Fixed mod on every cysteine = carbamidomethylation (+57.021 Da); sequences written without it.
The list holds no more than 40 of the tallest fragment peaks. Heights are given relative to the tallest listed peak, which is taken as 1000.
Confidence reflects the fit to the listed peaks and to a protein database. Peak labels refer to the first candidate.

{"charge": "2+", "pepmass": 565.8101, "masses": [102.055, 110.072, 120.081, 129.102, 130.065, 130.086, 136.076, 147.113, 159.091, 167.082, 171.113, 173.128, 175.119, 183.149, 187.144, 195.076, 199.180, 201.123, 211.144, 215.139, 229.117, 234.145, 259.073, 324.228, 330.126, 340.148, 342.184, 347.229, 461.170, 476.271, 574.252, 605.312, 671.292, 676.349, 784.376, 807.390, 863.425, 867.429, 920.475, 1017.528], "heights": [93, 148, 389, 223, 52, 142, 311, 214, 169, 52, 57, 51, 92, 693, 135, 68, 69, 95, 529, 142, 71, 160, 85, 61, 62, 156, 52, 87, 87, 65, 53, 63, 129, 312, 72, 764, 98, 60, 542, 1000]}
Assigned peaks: y9 at 1017.528; y7 at 807.390; a2 at 183.149; y8 at 920.475; b2 at 211.144; y6 at 676.349; y1-18 at 129.102; y1 at 147.113; y2 at 234.145; y1-17 at 130.086; IS internal at 201.123; imm E at 102.055; y3 at 347.229; MAEE internal at 461.170; y4 at 476.271; y5 at 605.312; b3 at 324.228; PLM internal at 342.184; IS-28 internal at 173.128
Possible sequences: {"LPLMAEEISK": "99%"}
PTMs: none
Theoretical neutral mass: 1129.6053 Da
Error: +0.3 ppm
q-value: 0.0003
Protein match: Flotillin (flot1b, Q6TH07)
Protein positions: 361-370
Residues the ladder does not order: none

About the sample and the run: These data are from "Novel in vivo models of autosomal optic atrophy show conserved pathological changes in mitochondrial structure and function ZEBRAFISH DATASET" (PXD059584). The origin of the sample is Danio rerio. Recorded for this sample: material: larval heads. Digestion of the proteins employed trypsin. Source instrument: Q Exactive. Fragments with a clear isotope pattern were recalculated as singly charged ions.